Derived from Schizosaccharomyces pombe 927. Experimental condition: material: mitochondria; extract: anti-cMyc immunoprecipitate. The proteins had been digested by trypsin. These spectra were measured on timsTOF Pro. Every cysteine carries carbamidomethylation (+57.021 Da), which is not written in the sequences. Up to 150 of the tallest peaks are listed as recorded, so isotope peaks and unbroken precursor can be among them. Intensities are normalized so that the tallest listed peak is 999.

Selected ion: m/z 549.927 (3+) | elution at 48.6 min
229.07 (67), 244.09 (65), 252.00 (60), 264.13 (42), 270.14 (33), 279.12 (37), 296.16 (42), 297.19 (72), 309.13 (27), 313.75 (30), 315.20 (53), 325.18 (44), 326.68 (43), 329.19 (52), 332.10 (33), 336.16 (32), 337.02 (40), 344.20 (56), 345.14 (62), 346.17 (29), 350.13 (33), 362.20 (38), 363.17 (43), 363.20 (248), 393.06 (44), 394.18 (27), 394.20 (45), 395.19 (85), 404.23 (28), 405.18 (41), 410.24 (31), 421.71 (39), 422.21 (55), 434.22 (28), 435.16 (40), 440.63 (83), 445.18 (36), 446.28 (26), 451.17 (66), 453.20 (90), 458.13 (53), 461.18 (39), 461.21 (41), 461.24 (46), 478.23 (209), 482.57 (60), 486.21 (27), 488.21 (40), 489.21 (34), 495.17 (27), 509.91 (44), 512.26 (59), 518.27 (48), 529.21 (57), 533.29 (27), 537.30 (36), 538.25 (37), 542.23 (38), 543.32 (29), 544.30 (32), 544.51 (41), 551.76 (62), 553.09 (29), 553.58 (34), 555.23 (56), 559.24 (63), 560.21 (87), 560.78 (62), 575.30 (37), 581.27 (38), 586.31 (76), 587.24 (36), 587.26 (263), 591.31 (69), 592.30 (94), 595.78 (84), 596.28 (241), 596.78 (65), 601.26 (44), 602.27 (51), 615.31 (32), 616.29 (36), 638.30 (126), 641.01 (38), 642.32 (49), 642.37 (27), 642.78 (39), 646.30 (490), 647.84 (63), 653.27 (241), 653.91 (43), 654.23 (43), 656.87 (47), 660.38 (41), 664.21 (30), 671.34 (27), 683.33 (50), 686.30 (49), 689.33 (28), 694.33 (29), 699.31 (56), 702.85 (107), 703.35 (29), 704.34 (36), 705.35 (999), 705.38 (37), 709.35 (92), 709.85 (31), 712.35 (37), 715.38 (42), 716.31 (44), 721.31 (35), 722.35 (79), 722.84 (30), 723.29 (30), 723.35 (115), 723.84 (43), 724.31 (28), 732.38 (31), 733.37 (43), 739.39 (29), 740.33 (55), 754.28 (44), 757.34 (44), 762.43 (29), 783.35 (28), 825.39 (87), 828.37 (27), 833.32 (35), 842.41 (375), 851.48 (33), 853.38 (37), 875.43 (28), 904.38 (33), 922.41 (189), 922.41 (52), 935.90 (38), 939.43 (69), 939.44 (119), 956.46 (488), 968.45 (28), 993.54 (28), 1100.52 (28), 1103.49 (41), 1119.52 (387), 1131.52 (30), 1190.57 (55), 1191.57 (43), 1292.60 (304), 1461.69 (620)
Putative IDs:
#1 DAGLTAYNHNLDTSR: 99%
Explained intensity: 44%
Measured neutral mass: 1646.759 Da
Fragment annotation: 244.09 b3, 296.16 y5++, 346.17 y3-NH3, 363.20 y3, 421.71 y7++, 461.21 y4-NH3, 478.23 y4, 486.21 int(AYNH), 529.21 int(YNHN), 587.26 y10-NH3++, 591.31 y5, 595.78 y10++, 646.30 y11++, 694.33 y12-NH3++, 702.85 y12++, 703.35 y12++ isotope, 705.35 y6, 722.35 y13-H2O++, 722.84 y13-NH3++, 825.39 y7-NH3, 842.41 y7, 939.43 y8-NH3, 956.46 y8, 1119.52 y9, 1190.57 y10, 1191.57 y10 isotope, 1461.69 y13